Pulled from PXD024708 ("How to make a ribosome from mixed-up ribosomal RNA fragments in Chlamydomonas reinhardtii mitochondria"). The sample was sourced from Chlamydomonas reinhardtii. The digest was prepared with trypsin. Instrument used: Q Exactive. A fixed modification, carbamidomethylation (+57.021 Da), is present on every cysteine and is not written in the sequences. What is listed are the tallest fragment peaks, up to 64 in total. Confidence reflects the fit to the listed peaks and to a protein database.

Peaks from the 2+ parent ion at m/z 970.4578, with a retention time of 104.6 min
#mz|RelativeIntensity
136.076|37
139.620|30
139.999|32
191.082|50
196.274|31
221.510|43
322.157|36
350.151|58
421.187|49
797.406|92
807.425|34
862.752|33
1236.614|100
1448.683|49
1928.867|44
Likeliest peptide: YWAAPDPQDVPGFHSPR
Estimated confidence: 90%
PTMs: none | Precursor error: -0.1 ppm | Share of listed intensity explained: 59% | Bond coverage: 5 of 16 | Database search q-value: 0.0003 | Organism: Chlamydomonas reinhardtii | Precursor neutral mass: 1938.901 Da
Labelled peaks: 797.406 (y7) | 1236.614 (y11) | 1448.683 (y13) | 350.151 (b2) | 421.187 (b3) | 322.157 (a2) | 136.076 (imm. Y)